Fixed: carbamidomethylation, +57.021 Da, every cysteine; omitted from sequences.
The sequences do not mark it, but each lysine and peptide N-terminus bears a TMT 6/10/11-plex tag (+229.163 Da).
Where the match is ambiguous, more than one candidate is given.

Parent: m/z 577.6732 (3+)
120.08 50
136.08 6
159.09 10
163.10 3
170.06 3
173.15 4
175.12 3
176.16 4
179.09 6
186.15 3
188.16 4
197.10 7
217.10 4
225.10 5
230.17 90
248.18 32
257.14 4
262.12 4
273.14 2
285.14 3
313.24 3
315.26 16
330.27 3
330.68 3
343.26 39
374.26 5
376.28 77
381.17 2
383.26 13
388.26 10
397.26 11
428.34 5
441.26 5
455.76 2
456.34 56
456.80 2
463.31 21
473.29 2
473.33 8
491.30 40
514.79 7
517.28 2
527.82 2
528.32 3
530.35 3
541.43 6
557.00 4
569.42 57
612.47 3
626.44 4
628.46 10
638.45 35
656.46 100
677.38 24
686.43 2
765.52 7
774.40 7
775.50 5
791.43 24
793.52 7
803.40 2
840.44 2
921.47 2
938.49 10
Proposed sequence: ILLSHFNWDK, probability 99%
PTMs: only the fixed ones
Elemental formula: C77[13C]8H129N17[15N]2O19
Mass error: +3.3 ppm
Share of listed intensity explained: 81%
Backbone bonds with an ion: 9 of 9
Neutral mass: 1729.998 Da
Residues whose order the peaks leave open: none
Assignments: Imm-F at 120.08, Imm-W at 159.09, int(SH-CO) at 197.10, int(SH) at 225.10, intact tag at 230.17, int(HF-CO) at 257.14, int(FN) at 262.12, int(HF) at 285.14, a1 at 315.26, y3-NH3^2 at 330.68, b1 at 343.26, y1 at 376.28, b5-H2O^2 at 388.26, b5^2 at 397.26, a2 at 428.34, b2 at 456.34, y2-H2O at 473.29, y2 at 491.30, b7^2 at 527.82, a3 at 541.43, b3 at 569.42, a4 at 628.46, b4-H2O at 638.45, b4 at 656.46, y3 at 677.38, a5 at 765.52, y4-NH3 at 774.40, b5-H2O at 775.50, y4 at 791.43, b5 at 793.52, y5-NH3 at 921.47, y5 at 938.49

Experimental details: Source species: Mus musculus. Sample details: material: spinal cord, Triton X-100 insoluble fraction; extract: 0.5% Triton X-100 insoluble fraction. Proteins were digested with trypsin. The spectra were recorded on Orbitrap Fusion Lumos.